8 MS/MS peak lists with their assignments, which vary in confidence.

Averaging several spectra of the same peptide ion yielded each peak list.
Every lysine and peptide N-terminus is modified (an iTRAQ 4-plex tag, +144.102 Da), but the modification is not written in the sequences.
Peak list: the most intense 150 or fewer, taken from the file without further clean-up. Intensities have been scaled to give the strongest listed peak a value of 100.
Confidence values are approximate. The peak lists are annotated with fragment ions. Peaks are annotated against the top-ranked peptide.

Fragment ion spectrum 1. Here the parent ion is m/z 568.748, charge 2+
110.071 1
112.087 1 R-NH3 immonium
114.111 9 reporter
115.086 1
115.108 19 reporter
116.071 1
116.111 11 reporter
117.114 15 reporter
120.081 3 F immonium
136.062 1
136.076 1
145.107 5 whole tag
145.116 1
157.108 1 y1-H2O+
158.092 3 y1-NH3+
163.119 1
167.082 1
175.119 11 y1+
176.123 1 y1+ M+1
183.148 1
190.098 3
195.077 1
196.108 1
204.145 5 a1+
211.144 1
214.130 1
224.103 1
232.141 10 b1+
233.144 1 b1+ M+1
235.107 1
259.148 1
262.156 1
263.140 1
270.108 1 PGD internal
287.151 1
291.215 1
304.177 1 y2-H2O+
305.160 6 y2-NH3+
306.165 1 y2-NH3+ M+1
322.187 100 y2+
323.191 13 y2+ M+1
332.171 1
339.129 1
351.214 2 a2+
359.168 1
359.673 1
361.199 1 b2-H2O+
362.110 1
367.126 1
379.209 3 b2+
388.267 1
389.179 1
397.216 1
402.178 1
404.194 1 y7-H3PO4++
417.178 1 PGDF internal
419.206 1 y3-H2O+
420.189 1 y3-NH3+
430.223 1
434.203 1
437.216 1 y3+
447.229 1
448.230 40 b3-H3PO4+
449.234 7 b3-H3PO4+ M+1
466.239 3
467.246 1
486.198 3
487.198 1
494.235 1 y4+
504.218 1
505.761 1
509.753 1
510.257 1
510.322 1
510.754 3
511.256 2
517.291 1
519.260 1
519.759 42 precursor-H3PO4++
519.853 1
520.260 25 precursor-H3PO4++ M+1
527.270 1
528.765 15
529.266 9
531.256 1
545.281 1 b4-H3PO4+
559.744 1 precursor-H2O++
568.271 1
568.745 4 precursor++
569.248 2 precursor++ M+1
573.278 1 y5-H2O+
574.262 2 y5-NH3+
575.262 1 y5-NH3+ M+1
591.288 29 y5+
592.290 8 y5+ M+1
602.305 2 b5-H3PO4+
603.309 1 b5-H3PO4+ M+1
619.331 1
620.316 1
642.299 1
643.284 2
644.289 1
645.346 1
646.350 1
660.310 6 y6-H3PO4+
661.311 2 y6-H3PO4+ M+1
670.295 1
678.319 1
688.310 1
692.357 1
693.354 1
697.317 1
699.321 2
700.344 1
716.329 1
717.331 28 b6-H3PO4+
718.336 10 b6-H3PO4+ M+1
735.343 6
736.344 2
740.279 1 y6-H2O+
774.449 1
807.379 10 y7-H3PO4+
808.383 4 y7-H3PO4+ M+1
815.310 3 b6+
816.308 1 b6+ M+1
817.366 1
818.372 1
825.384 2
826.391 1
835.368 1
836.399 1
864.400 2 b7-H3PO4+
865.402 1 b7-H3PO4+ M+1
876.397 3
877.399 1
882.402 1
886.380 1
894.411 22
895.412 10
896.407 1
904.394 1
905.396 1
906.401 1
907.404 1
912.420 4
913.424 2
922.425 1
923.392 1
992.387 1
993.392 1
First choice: SFS[Phospho]PGDFR (confidence 99%)
Molecular formula: C45[13C]3H70N12[15N]O17P
Calculated mass: 1135.4821 Da
Bonds covered: 7 of 7

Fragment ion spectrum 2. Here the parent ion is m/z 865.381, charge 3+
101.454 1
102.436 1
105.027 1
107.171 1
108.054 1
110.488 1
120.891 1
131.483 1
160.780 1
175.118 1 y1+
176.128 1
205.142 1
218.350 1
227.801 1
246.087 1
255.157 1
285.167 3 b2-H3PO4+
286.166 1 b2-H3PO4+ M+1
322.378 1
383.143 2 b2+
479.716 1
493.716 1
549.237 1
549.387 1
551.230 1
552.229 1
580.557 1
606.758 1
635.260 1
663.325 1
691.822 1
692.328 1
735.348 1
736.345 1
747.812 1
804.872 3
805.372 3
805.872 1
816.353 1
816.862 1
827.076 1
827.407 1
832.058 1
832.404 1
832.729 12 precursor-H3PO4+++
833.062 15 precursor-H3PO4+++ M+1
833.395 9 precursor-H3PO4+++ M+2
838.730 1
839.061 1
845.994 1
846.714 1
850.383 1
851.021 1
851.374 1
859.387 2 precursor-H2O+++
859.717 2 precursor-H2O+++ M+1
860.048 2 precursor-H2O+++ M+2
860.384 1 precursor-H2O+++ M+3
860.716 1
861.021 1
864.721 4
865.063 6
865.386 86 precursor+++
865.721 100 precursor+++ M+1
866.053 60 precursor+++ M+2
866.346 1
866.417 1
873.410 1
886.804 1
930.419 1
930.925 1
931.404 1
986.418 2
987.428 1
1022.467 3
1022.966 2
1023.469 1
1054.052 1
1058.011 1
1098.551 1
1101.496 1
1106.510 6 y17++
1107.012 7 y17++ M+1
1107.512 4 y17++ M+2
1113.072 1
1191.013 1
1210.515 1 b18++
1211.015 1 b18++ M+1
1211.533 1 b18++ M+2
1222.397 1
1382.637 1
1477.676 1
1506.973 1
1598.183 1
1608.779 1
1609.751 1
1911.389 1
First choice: S[Phospho]ASLIS[Phospho]QAEHSLKES[Phospho]DHAR (confidence 15%); else S[Phospho]ASLISQAEHS[Phospho]LKES[Phospho]DHAR (confidence 10%); else S[Phospho]ASLIS[Phospho]QAEHS[Phospho]LKESDHAR (confidence 10%); else S[Phospho]AS[Phospho]LISQAEHSLKES[Phospho]DHAR (confidence 10%); else other (confidence 55%)
These differ only in where the modification sits.

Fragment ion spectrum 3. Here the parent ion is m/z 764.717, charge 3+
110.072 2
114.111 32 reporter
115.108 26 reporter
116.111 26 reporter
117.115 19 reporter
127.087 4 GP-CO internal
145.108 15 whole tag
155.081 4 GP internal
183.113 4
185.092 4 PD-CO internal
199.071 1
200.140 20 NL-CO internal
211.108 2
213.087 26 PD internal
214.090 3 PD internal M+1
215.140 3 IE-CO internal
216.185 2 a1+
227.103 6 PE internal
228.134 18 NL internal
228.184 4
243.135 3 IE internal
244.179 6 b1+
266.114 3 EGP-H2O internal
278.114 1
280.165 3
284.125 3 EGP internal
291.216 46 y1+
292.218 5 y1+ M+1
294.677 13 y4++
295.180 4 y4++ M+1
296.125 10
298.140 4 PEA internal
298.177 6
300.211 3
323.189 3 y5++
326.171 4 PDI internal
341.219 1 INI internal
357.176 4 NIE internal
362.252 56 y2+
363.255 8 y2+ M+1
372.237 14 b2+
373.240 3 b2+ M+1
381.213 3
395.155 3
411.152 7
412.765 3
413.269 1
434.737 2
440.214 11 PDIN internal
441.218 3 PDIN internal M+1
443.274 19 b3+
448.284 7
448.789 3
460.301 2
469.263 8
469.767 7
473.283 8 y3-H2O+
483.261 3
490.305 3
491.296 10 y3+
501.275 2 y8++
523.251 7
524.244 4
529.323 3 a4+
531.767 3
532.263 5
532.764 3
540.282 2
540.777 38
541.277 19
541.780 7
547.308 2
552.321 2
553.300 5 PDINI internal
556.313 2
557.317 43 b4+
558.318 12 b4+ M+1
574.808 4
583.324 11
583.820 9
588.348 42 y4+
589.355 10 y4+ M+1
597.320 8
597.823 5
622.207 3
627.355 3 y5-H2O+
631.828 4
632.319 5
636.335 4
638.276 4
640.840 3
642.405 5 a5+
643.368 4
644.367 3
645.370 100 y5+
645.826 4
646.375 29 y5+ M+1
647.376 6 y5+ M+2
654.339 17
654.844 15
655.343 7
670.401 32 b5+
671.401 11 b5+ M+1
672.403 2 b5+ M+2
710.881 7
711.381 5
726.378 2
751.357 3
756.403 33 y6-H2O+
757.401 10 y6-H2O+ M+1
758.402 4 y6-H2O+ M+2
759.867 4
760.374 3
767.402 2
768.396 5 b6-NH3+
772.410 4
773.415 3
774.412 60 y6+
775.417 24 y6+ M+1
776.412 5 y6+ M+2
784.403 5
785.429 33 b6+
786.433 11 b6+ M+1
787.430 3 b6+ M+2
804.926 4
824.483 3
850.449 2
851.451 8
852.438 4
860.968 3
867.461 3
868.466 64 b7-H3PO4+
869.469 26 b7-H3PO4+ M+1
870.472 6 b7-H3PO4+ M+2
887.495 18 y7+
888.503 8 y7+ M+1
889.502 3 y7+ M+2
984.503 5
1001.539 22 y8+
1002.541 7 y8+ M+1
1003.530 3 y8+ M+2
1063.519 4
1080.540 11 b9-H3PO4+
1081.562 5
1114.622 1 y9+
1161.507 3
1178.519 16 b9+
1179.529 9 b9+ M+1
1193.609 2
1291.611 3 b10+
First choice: VQANLDT[Phospho]PDINIEGPEAK (confidence 99%)
Molecular formula: C90[13C]6H159N24[15N]2O36P
Calculated mass: 2291.1290 Da
Bonds covered: 15 of 17

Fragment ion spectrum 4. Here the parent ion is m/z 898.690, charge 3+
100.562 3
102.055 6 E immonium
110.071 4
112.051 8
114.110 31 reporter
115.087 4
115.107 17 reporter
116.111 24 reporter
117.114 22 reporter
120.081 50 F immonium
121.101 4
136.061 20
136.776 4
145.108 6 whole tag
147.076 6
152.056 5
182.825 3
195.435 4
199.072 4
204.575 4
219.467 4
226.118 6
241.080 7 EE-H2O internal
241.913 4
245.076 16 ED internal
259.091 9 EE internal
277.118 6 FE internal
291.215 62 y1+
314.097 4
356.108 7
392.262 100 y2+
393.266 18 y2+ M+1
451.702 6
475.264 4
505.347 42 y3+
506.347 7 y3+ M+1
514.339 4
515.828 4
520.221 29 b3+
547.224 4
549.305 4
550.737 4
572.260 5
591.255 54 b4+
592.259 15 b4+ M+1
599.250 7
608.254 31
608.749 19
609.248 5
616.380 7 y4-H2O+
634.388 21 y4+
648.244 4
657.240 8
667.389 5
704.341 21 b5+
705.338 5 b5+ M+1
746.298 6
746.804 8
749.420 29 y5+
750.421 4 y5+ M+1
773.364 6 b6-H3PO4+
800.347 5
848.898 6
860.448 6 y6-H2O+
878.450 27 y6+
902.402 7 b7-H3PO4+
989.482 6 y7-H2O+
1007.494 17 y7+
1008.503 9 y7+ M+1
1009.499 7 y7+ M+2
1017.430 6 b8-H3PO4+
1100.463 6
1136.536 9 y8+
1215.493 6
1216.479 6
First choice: DMEAIS[Phospho]EDT[Phospho]DFEEEDEITK (confidence 99%)
Molecular formula: C100[13C]6H166N22[15N]2O51P2S
Calculated mass: 2693.0472 Da
Bonds covered: 11 of 18

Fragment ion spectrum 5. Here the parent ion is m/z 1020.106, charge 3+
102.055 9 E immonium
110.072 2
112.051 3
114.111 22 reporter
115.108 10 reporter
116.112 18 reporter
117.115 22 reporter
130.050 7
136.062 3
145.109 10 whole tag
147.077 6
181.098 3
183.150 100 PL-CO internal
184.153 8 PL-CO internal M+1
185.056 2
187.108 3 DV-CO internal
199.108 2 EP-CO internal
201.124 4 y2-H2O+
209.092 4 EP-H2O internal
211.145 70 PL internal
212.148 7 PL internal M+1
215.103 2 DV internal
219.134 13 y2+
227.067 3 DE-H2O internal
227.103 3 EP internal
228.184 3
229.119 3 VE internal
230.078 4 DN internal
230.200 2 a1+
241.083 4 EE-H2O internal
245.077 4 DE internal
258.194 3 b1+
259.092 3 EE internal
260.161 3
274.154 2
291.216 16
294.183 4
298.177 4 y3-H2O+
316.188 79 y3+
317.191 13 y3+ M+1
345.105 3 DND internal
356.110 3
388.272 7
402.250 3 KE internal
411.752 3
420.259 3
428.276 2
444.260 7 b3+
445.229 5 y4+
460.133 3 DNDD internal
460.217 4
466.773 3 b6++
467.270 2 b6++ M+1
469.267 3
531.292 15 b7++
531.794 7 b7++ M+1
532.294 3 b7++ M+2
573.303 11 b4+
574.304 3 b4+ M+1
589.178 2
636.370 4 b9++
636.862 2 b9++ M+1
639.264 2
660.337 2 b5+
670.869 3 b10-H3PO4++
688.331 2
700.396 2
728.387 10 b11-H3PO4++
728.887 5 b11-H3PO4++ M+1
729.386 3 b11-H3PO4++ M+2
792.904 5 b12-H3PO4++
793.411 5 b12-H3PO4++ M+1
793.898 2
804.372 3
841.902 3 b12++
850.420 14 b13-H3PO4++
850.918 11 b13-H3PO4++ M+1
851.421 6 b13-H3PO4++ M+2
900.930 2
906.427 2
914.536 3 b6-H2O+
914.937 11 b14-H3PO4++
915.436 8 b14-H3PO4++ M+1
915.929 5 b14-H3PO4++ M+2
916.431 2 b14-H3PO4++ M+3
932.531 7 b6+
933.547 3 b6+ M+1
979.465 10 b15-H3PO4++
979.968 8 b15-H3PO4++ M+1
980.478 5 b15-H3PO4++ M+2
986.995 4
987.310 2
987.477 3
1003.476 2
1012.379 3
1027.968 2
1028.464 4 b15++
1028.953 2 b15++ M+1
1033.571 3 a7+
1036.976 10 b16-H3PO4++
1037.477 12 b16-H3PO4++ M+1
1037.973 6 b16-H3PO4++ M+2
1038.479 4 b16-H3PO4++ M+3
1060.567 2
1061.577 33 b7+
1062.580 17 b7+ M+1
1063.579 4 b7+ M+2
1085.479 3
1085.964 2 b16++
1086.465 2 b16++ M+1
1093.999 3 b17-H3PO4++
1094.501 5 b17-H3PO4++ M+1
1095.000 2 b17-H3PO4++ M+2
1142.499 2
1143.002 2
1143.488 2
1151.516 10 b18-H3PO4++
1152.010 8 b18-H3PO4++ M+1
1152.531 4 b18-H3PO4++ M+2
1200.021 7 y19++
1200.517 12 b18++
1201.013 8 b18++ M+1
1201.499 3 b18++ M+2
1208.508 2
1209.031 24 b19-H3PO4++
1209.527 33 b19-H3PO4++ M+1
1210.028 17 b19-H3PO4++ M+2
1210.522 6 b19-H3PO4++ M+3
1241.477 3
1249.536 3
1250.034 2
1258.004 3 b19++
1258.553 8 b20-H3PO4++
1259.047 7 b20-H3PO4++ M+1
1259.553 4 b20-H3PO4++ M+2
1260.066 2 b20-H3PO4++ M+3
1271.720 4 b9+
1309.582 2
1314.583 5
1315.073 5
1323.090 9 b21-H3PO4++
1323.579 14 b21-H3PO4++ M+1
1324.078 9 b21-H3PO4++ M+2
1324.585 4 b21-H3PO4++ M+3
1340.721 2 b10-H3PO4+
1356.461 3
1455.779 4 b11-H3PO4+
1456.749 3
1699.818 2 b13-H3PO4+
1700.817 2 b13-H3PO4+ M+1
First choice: LGEESKEPLS[Phospho]DEDEEDNDDVEPIS (confidence 99%)
Molecular formula: C117[13C]6H193N28[15N]2O58P
Calculated mass: 3057.2955 Da
Bonds covered: 15 of 23

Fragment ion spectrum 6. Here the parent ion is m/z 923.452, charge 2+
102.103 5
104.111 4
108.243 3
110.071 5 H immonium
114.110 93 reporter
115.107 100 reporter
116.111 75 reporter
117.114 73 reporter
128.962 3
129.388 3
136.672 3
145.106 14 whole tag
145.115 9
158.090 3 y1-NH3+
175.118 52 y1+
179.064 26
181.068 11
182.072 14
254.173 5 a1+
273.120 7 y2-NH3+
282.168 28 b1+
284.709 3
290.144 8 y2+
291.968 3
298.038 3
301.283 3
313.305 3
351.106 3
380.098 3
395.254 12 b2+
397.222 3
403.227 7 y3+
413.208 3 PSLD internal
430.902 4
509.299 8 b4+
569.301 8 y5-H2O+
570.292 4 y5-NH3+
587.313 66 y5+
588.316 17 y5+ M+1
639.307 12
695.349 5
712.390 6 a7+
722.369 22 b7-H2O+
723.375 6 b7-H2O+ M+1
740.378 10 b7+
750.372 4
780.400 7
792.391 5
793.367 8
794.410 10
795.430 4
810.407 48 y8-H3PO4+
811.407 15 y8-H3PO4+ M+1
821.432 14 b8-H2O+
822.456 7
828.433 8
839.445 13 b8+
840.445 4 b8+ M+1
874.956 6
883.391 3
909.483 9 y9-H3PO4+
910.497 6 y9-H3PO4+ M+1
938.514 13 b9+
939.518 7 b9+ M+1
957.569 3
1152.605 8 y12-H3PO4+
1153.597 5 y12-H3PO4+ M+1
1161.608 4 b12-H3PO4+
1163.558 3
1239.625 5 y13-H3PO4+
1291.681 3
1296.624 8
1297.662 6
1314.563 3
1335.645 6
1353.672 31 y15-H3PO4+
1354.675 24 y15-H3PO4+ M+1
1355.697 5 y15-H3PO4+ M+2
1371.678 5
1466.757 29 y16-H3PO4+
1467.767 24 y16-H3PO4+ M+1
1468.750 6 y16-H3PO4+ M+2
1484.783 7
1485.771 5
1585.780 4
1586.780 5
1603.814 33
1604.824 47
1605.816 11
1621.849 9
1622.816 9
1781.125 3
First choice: HLGGSGSVVPGS[Phospho]PSLDR (confidence 99%)
Molecular formula: C72[13C]3H125N23[15N]O28P
Calculated mass: 1844.8904 Da
Bonds covered: 10 of 16

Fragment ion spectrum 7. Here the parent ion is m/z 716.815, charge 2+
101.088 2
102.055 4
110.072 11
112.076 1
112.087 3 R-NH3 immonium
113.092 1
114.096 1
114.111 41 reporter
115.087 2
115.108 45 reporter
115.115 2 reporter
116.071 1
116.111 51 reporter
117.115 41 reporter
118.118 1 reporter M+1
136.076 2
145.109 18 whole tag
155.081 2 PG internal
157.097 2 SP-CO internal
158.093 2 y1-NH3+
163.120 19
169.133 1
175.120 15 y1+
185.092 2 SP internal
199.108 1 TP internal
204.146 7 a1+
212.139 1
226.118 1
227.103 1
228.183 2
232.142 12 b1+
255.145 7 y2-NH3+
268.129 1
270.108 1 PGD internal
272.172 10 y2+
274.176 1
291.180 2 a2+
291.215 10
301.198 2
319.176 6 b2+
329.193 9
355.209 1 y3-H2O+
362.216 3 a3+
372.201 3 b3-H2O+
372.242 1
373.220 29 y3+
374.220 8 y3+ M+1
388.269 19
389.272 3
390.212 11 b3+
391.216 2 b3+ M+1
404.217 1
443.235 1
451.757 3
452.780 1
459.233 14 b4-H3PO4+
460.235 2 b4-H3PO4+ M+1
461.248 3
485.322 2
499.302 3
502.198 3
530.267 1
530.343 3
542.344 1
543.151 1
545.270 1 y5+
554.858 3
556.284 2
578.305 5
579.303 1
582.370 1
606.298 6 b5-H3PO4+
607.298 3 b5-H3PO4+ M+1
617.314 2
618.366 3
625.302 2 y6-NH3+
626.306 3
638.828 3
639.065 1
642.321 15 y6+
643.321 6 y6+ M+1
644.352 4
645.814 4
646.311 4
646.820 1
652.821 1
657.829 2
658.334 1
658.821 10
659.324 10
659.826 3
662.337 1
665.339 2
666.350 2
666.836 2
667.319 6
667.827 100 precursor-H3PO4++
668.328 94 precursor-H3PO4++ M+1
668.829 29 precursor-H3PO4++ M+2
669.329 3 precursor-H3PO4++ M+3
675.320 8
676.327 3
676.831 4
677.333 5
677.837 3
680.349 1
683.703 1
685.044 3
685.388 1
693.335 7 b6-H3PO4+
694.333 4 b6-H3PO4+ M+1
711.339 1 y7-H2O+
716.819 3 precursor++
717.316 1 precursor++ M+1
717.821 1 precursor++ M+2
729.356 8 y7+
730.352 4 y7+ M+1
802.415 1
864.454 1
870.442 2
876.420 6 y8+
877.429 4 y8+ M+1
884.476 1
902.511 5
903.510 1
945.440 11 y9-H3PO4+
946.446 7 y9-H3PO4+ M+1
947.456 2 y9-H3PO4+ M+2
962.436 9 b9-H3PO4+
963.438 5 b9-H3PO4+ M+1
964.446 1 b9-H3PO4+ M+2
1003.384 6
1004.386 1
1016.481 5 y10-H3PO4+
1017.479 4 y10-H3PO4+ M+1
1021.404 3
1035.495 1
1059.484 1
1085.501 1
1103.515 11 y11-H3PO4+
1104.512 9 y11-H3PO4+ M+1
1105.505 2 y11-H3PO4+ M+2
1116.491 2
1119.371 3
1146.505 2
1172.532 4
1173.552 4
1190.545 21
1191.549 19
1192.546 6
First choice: SSAS[Phospho]FSPGDTPR (confidence 98%)
Molecular formula: C54[13C]3H90N16[15N]O24P
Calculated mass: 1431.6153 Da
Bonds covered: 10 of 11

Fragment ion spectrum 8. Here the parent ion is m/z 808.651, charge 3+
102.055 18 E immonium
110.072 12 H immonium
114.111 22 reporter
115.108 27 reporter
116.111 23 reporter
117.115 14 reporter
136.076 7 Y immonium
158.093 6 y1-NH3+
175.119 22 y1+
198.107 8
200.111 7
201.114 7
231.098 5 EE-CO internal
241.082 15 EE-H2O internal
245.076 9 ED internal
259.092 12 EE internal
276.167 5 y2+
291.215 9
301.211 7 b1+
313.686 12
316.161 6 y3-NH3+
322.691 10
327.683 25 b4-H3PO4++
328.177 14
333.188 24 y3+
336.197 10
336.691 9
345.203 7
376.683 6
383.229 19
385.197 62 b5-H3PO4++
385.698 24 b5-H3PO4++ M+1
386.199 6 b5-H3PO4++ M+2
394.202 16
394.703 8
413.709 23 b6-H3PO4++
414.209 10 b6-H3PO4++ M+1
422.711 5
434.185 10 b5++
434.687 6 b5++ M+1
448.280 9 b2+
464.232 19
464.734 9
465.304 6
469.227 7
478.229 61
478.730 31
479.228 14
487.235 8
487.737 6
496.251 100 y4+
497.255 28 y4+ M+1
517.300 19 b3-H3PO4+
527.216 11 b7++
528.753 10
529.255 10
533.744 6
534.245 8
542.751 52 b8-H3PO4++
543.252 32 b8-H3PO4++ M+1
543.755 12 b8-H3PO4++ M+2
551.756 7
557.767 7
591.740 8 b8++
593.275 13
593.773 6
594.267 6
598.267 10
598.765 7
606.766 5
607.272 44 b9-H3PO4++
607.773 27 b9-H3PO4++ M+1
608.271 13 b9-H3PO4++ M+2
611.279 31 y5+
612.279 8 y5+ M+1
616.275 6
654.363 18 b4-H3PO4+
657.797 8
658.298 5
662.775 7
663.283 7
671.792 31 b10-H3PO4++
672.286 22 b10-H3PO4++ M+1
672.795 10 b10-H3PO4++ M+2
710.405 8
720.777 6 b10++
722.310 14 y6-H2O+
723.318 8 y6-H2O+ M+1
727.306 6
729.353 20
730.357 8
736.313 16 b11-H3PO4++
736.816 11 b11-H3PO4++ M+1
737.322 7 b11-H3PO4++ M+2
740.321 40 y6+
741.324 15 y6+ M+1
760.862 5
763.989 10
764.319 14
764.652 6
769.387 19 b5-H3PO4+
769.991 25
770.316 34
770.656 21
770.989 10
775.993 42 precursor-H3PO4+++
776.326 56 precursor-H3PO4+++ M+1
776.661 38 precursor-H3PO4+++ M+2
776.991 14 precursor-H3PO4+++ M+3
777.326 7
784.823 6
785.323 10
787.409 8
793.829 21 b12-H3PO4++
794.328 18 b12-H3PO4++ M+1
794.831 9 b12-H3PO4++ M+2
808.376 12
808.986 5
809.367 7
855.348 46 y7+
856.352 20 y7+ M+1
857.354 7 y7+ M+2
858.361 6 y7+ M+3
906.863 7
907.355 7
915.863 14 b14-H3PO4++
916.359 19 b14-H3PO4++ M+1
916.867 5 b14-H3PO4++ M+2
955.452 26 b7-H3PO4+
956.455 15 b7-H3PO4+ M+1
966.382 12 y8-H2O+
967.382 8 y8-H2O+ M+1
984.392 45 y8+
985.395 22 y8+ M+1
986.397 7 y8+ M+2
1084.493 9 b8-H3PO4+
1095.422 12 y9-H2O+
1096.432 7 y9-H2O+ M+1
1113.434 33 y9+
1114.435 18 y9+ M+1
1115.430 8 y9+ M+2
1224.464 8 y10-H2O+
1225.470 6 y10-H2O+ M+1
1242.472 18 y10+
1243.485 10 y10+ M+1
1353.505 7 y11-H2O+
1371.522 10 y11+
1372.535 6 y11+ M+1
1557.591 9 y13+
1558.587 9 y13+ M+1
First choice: RFS[Phospho]HDGEEEEEDEDYGTR (confidence 99%)
Molecular formula: C93[13C]3H139N27[15N]O44P
Calculated mass: 2422.9309 Da
Bonds covered: 14 of 17

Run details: organism=Mus musculus. Fragmentation was carried out by HCD.